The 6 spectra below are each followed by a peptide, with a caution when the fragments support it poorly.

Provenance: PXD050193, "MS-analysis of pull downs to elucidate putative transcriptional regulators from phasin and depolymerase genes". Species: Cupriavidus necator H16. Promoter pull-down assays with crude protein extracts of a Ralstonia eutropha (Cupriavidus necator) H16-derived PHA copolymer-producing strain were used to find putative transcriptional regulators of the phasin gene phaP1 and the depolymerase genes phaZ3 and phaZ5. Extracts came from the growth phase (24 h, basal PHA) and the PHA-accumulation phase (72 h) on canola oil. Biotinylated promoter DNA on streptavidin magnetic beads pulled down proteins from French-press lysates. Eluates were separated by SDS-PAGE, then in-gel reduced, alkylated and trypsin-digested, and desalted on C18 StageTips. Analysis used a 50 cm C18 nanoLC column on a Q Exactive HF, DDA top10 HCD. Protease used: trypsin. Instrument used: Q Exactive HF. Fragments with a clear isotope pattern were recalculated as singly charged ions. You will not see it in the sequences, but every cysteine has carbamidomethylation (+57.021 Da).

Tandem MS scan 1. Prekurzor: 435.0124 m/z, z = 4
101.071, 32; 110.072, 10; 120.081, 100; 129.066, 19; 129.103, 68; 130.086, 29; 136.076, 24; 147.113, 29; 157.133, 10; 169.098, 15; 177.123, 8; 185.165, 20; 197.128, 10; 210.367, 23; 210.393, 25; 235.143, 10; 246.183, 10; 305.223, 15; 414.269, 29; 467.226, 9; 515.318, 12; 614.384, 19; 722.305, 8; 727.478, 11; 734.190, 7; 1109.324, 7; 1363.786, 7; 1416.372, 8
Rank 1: GAIPGSKN(+0.98)GKVIVTPAVK
Estimated confidence: 0.90
Modifications: deamidation on N8
Error: +0.5 ppm
Bond coverage: 7 of 17
Assigned peaks:
* 147.113 = y1
* 246.183 = y2
* 414.269 = y4
* 515.318 = y5
* 614.384 = y6
* 727.478 = y7
* 129.066 = b2
* 129.103 = y1-H2O
* 130.086 = y1-NH3
* 101.071 = a2

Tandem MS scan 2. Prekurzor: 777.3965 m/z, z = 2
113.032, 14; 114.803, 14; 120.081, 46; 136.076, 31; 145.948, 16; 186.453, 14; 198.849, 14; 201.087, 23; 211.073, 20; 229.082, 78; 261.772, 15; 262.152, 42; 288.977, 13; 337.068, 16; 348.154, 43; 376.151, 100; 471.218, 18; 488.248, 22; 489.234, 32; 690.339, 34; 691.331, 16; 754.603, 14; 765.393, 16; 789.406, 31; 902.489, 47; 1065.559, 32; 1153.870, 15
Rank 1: (+42.01)-EGFLYLVTTPESR
Estimated confidence: 0.90
Modifications: acetylation on the N-terminus
Error: +0.7 ppm
Bond coverage: 8 of 12
Assigned peaks:
* 262.152 = y2
* 488.248 = y4
* 690.339 = y6
* 789.406 = y7
* 902.489 = y8
* 1065.559 = y9
* 229.082 = b2
* 376.151 = b3
* 489.234 = b4
* 765.393 = b6
* 211.073 = b2-H2O
* 471.218 = b4-H2O
* 201.087 = a2
* 348.154 = a3
* 120.081 = F immonium
* 136.076 = Y immonium

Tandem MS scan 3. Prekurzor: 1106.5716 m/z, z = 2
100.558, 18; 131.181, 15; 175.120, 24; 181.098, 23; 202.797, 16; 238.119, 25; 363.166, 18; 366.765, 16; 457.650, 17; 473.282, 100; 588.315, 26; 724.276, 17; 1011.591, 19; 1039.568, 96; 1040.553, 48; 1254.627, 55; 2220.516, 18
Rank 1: GGGPTYQAILSQPPGTVN(+0.98)GQIR
Estimated confidence: 0.60
Also possible: none of these 0.40
Assigned peaks:
* 175.120 = y1
* 473.282 = y4
* 588.315 = y5
* 1039.568 = y10
* 1254.627 = y12
* 1040.553 = y20-H2O^2
* 363.166 = internal-YQA

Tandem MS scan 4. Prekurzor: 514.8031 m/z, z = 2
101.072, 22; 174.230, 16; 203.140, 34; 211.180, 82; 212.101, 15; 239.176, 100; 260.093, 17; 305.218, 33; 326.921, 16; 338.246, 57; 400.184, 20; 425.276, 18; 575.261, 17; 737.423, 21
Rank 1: (+26.02)-LVVSTQTALA
Estimated confidence: 0.40
Also possible: none of these 0.60
Assigned peaks:
* 203.140 = y2
* 239.176 = b2
* 338.246 = b3
* 425.276 = b4
* 737.423 = b7-H2O
* 211.180 = a2
* 101.072 = Q immonium

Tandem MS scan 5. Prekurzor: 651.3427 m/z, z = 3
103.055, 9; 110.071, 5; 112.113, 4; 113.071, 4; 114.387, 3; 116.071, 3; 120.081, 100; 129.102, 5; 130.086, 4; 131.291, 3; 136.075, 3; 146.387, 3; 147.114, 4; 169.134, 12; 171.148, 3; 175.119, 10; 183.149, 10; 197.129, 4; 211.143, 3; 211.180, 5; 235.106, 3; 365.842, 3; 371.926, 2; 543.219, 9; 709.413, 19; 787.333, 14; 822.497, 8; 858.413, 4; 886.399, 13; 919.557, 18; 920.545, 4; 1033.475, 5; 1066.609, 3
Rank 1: (+42.01)-DRNDPFVFPLGAGHVIR
Estimated confidence: 0.30
Also possible: none of these 0.70
Assigned peaks:
* 175.119 = y1
* 709.413 = y7
* 822.497 = y8
* 919.557 = y9
* 1066.609 = y10
* 543.219 = b4
* 787.333 = b6
* 886.399 = b7
* 1033.475 = b8
* 858.413 = a7
* 183.149 = internal-PL-CO
* 211.143 = internal-PL
* 110.071 = H immonium
* 120.081 = F immonium

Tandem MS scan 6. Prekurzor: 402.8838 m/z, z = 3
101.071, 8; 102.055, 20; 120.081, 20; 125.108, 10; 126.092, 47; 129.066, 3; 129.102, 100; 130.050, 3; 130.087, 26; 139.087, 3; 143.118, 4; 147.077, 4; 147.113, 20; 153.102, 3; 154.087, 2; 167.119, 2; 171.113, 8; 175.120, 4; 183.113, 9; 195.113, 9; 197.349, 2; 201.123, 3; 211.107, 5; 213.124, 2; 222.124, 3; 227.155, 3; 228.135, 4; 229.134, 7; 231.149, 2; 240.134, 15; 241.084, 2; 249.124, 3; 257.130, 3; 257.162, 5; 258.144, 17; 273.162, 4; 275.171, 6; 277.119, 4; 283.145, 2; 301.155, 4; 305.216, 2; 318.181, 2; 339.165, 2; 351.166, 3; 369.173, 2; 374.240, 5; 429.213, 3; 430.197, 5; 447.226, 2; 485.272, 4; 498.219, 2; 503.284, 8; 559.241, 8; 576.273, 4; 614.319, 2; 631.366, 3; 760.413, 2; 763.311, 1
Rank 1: (+42.01)-KFEEKEVQK
Estimated confidence: 0.90
Modifications: acetylation on the N-terminus
Error: +0.3 ppm
Bond coverage: 8 of 8
Assigned peaks:
* 147.113 = y1
* 275.171 = y2
* 374.240 = y3
* 503.284 = y4
* 760.413 = y6
* 171.113 = b1
* 318.181 = b2
* 447.226 = b3
* 576.273 = b4
* 129.102 = y1-H2O
* 130.087 = y1-NH3
* 257.162 = y2-H2O
* 258.144 = y2-NH3
* 485.272 = y4-H2O
* 301.155 = b2-NH3
* 429.213 = b3-H2O
* 430.197 = b3-NH3
* 559.241 = b4-NH3
* 143.118 = a1
* 101.071 = Q immonium
* 102.055 = E immonium
* 120.081 = F immonium